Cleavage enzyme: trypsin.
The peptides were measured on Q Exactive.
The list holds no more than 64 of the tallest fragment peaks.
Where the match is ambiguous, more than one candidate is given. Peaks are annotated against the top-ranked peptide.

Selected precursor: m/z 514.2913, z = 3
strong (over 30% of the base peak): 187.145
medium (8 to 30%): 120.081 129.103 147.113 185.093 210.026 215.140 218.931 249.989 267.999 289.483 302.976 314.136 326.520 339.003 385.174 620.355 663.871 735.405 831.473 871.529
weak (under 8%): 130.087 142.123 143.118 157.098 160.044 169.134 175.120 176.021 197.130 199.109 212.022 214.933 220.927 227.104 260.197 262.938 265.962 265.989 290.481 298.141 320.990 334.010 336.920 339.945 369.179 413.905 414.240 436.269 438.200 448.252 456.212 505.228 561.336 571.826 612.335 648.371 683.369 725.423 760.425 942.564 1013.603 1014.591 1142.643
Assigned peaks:
y1+ +K 147.113
y2+ +I 260.197
y8+ 871.529
y8++ 436.269
y9+ +A 942.564
y10+ +A 1013.603
y11+ +E 1142.643
y11++ 571.826
y12++ +P 620.355
y12+++ 413.905
y13++ +S 663.871
b2+ +TI 215.140
y1-H2O+ 129.103
y1-NH3+ 130.087
b2-H2O+ 197.130
a2+ 187.145
int PEA 298.141
int SPE 314.136
int PEAA 369.179
int SPEA 385.174
int PDKATV 612.335
y12+++ isotope 414.240
Top candidate: TISPEAAPDKATVIK (99%)
Calculated mass: 1539.8508 Da | Matched intensity: 48% | Cleavages seen: 8 of 14 | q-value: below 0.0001 | Precursor neutral mass: 1539.852 Da | Stretches of unproven order: T1-I2, P8-V13